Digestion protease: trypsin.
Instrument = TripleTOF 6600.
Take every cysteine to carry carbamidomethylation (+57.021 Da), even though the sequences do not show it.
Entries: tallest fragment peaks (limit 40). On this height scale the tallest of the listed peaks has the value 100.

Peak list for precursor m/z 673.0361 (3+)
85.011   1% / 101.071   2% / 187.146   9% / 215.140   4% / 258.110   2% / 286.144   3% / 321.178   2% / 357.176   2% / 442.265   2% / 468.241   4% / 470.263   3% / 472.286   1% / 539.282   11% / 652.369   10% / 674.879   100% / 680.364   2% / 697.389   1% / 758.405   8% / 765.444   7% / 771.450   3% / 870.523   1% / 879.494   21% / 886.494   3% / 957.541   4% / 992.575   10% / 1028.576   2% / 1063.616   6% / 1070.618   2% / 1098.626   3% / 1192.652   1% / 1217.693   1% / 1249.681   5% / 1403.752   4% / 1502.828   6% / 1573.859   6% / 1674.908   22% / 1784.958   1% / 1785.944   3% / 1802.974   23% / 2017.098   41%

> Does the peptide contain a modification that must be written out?
None to report.

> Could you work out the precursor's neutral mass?
The expression (m/z − 1.00728) × 3 evaluates to 2016.086 Da.

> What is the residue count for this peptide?
19 residues.

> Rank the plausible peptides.
TLQTAVDAFLAKPNADTLK
Certainty: confident, 99%
Could also be: none found

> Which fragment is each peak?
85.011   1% ? / 101.071   2% imm. Q / 187.146   9% a(2) / 215.140   4% b(2) / 258.110   2% ? / 286.144   3% ? / 321.178   2% ? / 357.176   2% internal AVDA / 442.265   2% ? / 468.241   4% ? / 470.263   3% y(9)-H2O^2 / 472.286   1% ? / 539.282   11% ? / 652.369   10% ? / 674.879   100% ? / 680.364   2% ? / 697.389   1% ? / 758.405   8% y(7) / 765.444   7% ? / 771.450   3% ? / 870.523   1% ? / 879.494   21% ? / 886.494   3% y(8) / 957.541   4% y(9) / 992.575   10% ? / 1028.576   2% ? / 1063.616   6% ? / 1070.618   2% y(10) / 1098.626   3% ? / 1192.652   1% ? / 1217.693   1% y(11) / 1249.681   5% ? / 1403.752   4% y(13) / 1502.828   6% y(14) / 1573.859   6% y(15) / 1674.908   22% y(16) / 1784.958   1% y(17)-H2O / 1785.944   3% y(17)-NH3 / 1802.974   23% y(17) / 2017.098   41% precursor

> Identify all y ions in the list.
y7, y8, y9, y10, y11, y13, y14, y15, y16 and y17.